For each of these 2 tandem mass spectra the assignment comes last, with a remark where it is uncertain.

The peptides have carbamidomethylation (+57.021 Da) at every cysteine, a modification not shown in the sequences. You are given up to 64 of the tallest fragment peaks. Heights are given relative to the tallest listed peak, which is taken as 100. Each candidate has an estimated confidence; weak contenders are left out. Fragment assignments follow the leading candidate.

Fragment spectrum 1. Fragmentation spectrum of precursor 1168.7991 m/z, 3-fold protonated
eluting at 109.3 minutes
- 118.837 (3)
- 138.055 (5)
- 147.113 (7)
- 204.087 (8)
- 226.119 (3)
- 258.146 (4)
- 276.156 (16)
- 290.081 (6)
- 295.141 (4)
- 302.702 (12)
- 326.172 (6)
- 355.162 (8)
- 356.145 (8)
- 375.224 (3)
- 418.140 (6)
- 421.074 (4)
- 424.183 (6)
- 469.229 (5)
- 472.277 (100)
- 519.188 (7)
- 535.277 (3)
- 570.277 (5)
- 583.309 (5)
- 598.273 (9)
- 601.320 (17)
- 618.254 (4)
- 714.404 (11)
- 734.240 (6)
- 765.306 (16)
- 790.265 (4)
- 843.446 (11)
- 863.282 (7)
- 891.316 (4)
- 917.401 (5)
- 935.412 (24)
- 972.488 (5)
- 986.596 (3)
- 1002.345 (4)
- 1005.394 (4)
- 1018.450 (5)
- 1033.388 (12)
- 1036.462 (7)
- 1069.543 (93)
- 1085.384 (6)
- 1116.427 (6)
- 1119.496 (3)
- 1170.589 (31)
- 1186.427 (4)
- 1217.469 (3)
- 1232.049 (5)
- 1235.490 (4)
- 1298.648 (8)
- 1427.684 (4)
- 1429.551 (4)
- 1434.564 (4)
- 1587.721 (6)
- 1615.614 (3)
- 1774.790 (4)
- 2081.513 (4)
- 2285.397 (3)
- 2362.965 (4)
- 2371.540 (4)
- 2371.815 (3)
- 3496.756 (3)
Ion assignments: 147.11 = y1 +K | 276.16 = y2 +E | 375.22 = y3 +V | 472.28 = y4 +P | 601.32 = y5 +E | 714.40 = y6 +L | 843.45 = y7 +E | 972.49 = y8 +E | 1069.54 = y9 +P | 535.28 = y9++ | 1170.59 = y10 +T | 1298.65 = y11 +Q | 1427.68 = y12 +E | 1587.72 = y13 +C | 226.12 = b3 +GPA | 355.16 = b4 +E | 734.24 = b7 +S[Phospho]PD | 863.28 = b8 +E | 1033.39 = b10 +GI | 1235.49 = b12 +TT | 258.15 = y2-H2O | 583.31 = y5-H2O | 424.18 = b5-H3PO4 | 765.31 = b8-H3PO4 | 935.41 = b10-H3PO4 | 1036.46 = b11-H3PO4 | 1116.43 = b11-H2O | 1217.47 = b12-H2O | 1005.39 = a10 | 290.08 = int(EC) | 326.17 = int(EPV) | 356.15 = int(PEE) | 418.14 = int(CEQ) | 469.23 = int(PEEL) | 519.19 = int(CEQT) | 598.27 = int(PEELE)
Best match: GPAES[Phospho]PDEGITTT[Phospho]EGEGECEQTPEELEPVEK (0.70); or GPAES[Phospho]PDEGITT[Phospho]TEGEGECEQTPEELEPVEK (0.25)

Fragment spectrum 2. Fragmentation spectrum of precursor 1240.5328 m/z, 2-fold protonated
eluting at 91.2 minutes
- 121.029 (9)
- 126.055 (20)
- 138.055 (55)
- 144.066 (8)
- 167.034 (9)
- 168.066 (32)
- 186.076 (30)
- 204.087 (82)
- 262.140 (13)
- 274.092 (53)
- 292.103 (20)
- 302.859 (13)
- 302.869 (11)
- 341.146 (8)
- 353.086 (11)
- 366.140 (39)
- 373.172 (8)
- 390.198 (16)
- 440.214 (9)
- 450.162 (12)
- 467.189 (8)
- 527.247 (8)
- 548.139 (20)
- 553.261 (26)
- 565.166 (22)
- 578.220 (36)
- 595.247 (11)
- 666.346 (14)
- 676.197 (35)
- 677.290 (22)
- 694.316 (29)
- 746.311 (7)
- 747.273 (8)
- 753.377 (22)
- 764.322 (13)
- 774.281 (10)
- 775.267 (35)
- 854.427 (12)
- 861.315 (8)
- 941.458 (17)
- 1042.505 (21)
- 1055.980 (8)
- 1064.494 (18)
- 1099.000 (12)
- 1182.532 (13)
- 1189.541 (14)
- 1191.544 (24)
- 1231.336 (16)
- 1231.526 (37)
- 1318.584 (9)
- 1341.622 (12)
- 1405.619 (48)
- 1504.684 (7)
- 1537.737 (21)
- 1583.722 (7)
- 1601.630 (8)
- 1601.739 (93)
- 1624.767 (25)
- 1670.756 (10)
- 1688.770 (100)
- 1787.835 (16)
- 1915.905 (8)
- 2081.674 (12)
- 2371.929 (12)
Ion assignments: 262.14 = y2 +DK | 390.20 = y3 +Q | 553.26 = y4 +Y | 666.35 = y5 +L | 753.38 = y6 +S | 854.43 = y7 +T | 941.46 = y8 +S | 1042.51 = y9 +T | 1189.54 = y10 +M[Oxidation] | 1318.58 = y11 +E | 1405.62 = y12 +S | 1504.68 = y13 +V | 1601.74 = y14 +P | 1688.77 = y15 +S | 1787.84 = y16 +V | 1915.91 = y17 +Q | 1064.49 = y19++ +PD | 353.09 = b3 +QGS[Phospho] | 565.17 = b5 +PD | 373.17 = y3-NH3 | 1341.62 = y12-CH4SO | 1537.74 = y14-CH4SO | 1583.72 = y14-H2O | 1624.77 = y15-CH4SO | 1670.76 = y15-H2O | 1055.98 = y19-NH3++ | 1099.00 = y20-H3PO4++ | 467.19 = b5-H3PO4 | 548.14 = b5-NH3 | 595.25 = b6-H3PO4 | 676.20 = b6-NH3 | 694.32 = b7-H3PO4 | 774.28 = b7-H2O | 775.27 = b7-NH3 | 861.32 = b8-H2O | 1191.54 = p-H3PO4++ | 1231.53 = p-H2O++ | 341.15 = int(PDQ) | 440.21 = int(PDQV) | 527.25 = int(PDQVS)
Best match: QGS[Phospho]PDQVSPVSEM[Oxidation]TSTSLYQDK (0.99)

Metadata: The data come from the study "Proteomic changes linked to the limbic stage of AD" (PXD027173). Organism of origin: Homo sapiens. The proteins were cleaved with trypsin. Acquired on Q Exactive HF with HCD.